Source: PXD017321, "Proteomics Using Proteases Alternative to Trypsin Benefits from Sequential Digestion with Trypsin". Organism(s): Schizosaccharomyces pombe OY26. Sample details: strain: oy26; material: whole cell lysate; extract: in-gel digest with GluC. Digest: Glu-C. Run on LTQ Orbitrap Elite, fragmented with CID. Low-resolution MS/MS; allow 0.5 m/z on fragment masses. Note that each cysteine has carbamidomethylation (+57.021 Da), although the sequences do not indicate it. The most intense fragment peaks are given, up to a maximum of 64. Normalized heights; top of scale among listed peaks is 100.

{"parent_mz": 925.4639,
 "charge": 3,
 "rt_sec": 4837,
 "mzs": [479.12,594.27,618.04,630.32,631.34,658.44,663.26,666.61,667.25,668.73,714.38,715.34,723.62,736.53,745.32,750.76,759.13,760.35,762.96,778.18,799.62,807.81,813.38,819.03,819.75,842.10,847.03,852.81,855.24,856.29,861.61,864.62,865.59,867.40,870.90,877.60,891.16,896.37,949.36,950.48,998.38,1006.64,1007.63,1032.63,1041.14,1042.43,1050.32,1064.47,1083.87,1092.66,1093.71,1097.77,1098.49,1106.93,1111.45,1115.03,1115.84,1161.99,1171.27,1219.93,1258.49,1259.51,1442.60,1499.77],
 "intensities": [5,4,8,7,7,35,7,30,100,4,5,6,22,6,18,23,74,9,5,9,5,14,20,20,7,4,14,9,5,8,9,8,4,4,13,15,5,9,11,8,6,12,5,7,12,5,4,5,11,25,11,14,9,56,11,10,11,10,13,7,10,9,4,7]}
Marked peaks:
949.36 y9
1064.47 y10
1258.49 y12
1442.60 y14
667.25 b10^2
723.62 b11^2
759.13 b12^2
807.81 b13^2
856.29 b14^2
1006.64 b17^2
1050.32 b18^2
1106.93 b19^2
745.32 y7-18
1499.77 b12-17
1041.14 b18-18^2
1097.77 b19-18^2
847.03 b14-18^2 or b22-18^3
950.48 y9 iso1
1259.51 y12 iso1
Candidate peptides:
1) QVQIWRRSYDIAPPN(+0.98)GESLKDTAE, 80%
Observed mass: 2773.370 Da